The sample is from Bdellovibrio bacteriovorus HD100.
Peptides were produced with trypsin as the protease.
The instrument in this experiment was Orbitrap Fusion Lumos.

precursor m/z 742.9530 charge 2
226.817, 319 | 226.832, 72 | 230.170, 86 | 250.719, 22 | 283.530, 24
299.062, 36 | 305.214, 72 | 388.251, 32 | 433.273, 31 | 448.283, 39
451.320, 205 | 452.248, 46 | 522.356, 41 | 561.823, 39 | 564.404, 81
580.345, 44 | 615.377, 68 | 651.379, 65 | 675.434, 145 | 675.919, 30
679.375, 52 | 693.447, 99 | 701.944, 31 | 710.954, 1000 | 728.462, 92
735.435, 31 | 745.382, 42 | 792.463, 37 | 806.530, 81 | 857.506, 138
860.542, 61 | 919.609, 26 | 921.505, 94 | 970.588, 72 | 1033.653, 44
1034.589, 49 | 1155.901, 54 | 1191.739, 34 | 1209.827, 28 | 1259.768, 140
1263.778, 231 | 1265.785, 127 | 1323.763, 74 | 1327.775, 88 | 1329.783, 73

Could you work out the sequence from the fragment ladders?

In neutral form, the 2+ precursor at m/z 742.9530 has a mass of 1483.891 Da.

In the y series, reading runs from the C-terminus and begins at water plus a proton (19.018):
y1 451.320: +432.302 = K(+304.21)
y2 564.404: +113.084 = L/I
y3 693.447: +129.043 = E
y4 806.530: +113.083 = L/I
y5 919.609: +113.079 = L/I
y6 1033.653: +114.044 = N
End of the y ladder to MH+: 451.25 = M(+15.99) with the terminal +304.21

b ions in order from the N-terminus, measured from a proton (1.007):
b1 452.248: +451.241 = M(+15.99) with the terminal +304.21
b3 679.375: +227.127 = maybe A + R, or L/I + N, or Q + V; order not shown
b4 792.463: +113.088 = L/I
b5 921.505: +129.042 = E
b6 1034.589: +113.084 = L/I
Interval from the last b ion to the full peptide (MH+ less H2O): 432.30 = K(+304.21)

Match: [+304.2071]-M[+15.9949]NLLEIK[+304.2071], calculated mass 1483.893 Da. Note that the steps do not separate L from I.

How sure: near certain
Assignments:
  710.954 prec-CH4SO++
  451.320 y1
  675.434 y3-H2O
  857.506 b5-CH4SO
  693.447 y3
  921.505 b5
  728.462 b4-CH4SO
  564.404 y2
  806.530 y4
  970.588 b6-CH4SO
  305.214 intact tag
  615.377 b3-CH4SO
  651.379 a3
  679.375 b3
  1034.589 b6
  452.248 b1
  1033.653 y6
  792.463 b4
  919.609 y5